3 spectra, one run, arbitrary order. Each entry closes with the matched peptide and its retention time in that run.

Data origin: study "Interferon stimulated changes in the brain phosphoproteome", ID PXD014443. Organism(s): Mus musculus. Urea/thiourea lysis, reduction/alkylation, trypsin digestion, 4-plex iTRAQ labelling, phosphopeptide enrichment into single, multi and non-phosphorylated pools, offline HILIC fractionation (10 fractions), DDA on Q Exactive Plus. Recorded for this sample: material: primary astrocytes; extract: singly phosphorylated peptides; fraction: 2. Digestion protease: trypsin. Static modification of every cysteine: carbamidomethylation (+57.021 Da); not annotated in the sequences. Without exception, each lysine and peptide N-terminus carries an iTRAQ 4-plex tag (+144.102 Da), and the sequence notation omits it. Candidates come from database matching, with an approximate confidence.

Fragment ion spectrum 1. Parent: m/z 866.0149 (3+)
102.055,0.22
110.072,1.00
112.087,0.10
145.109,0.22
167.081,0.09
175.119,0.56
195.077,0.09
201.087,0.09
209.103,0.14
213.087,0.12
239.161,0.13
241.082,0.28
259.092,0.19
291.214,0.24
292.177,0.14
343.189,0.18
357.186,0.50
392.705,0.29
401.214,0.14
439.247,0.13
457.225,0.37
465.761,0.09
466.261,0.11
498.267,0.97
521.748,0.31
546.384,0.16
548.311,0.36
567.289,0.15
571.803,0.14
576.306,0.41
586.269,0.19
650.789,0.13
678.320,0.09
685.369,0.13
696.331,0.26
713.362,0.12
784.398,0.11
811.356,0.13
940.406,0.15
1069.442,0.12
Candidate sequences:
1. FFHHAEEEEEEEDES[+79.9663]PPER | near certain
Interpreted peaks:
E immonium 102.055
H immonium 110.072
R-NH3 immonium 112.087
cleaved tag 145.109
y1 175.119
int AE 201.087
int HA 209.103
int EE-H2O 241.082
int EE 259.092
b1 292.177
b4^2 357.186
b5^2 392.705
y3 401.214
b2 439.247
b6^2 457.225
y4 498.267
b7^2 521.748
a3 548.311
y5-H3PO4 567.289
b3 576.306
b8^2 586.269
b9^2 650.789
a4 685.369
y6-H3PO4 696.331
b4 713.362
b5 784.398
y7-H3PO4 811.356
y8-H3PO4 940.406
y9-H3PO4 1069.442
RT: 72.9 min

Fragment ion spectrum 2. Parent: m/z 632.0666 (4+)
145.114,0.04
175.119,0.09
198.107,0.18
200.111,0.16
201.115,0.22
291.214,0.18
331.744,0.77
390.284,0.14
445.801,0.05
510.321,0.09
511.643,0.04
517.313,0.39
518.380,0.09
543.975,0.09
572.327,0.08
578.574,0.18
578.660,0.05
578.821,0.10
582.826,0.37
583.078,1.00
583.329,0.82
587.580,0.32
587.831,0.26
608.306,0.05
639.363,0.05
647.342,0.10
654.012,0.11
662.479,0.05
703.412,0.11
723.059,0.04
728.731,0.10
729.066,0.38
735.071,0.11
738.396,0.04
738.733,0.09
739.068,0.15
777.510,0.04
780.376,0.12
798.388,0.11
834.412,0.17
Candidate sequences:
1. RPS[+79.9663]ES[+79.9663]DKEEELDKVK | near certain
Interpreted peaks:
y1 291.214
y3^2 331.744
y2 390.284
y5^2 445.801
y6^2 510.321
y9^3 517.313
y8^2 639.363
y3 662.479
y4 777.510
RT: 75.3 min

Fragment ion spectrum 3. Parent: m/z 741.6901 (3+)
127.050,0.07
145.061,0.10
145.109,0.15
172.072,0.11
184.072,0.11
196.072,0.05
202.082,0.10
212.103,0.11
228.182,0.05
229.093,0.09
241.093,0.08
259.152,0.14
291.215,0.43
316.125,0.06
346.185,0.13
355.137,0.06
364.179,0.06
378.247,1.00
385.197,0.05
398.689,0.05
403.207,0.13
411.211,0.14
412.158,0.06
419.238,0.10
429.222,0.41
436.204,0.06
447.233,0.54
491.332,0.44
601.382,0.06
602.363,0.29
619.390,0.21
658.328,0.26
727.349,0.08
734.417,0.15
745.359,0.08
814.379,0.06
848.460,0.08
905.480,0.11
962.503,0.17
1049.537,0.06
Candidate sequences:
1. NSTPNSSGGGGGGSGGNDQLSK | near certain
Interpreted peaks:
int SG-H2O 127.050
int SG 145.061
cleaved tag 145.109
int GN 172.072
int NS-H2O 184.072
int NS 202.082
int PN 212.103
int GGN 229.093
b1 259.152
y1 291.215
int SGGN 316.125
b2 346.185
y2 378.247
a3 419.238
b3-H2O 429.222
b3 447.233
y3 491.332
y4-H2O 601.382
y4-NH3 602.363
y4 619.390
b5 658.328
b6-H2O 727.349
y5 734.417
b6 745.359
b7-H2O 814.379
y6 848.460
y7 905.480
y8 962.503
y9 1049.537
RT: 46.4 min